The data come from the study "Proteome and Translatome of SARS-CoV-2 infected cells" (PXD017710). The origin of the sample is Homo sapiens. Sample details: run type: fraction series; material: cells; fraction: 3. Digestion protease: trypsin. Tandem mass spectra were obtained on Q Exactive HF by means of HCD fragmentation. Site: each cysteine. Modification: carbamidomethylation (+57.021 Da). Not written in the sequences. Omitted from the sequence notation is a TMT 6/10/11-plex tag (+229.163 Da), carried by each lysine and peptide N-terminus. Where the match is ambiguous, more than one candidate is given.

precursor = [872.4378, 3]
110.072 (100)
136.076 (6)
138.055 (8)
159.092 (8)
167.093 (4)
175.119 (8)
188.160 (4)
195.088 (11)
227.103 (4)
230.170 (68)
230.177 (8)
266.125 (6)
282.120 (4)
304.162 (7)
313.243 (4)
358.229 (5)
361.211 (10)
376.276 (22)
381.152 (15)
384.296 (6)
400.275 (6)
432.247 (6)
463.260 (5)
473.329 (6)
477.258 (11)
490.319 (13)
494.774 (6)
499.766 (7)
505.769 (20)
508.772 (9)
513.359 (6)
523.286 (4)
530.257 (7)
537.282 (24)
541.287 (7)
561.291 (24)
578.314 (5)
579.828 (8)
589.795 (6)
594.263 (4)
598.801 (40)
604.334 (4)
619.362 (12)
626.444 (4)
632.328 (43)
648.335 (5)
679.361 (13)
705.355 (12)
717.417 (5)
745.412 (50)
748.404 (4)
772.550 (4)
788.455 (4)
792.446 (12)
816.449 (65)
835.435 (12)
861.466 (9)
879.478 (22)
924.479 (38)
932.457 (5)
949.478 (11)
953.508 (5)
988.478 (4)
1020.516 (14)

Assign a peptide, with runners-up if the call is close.
1) MAEALAHGADVNWANSEENK: 99%

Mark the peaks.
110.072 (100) immonium H
136.076 (6) none
138.055 (8) none
159.092 (8) immonium W
167.093 (4) int. HG-28
175.119 (8) none
188.160 (4) none
195.088 (11) int. HG
227.103 (4) none
230.170 (68) whole tag
230.177 (8) none
266.125 (6) int. AHG
282.120 (4) none
304.162 (7) none
313.243 (4) none
358.229 (5) none
361.211 (10) b1
376.276 (22) y1
381.152 (15) int. HGAD
384.296 (6) none
400.275 (6) none
432.247 (6) b2
463.260 (5) none
473.329 (6) none
477.258 (11) b7^2
490.319 (13) y2
494.774 (6) none
499.766 (7) none
505.769 (20) b8^2
508.772 (9) none
513.359 (6) none
523.286 (4) none
530.257 (7) none
537.282 (24) none
541.287 (7) b9^2
561.291 (24) b3
578.314 (5) none
579.828 (8) none
589.795 (6) b10-18^2
594.263 (4) none
598.801 (40) b10^2
604.334 (4) a4
619.362 (12) y3
626.444 (4) none
632.328 (43) b4
648.335 (5) b11^2
679.361 (13) none
705.355 (12) b12^2
717.417 (5) a5
745.412 (50) b5
748.404 (4) y4
772.550 (4) none
788.455 (4) a6
792.446 (12) none
816.449 (65) b6
835.435 (12) y5
861.466 (9) none
879.478 (22) none
924.479 (38) none
932.457 (5) y6-17
949.478 (11) y6
953.508 (5) b7
988.478 (4) none
1020.516 (14) y7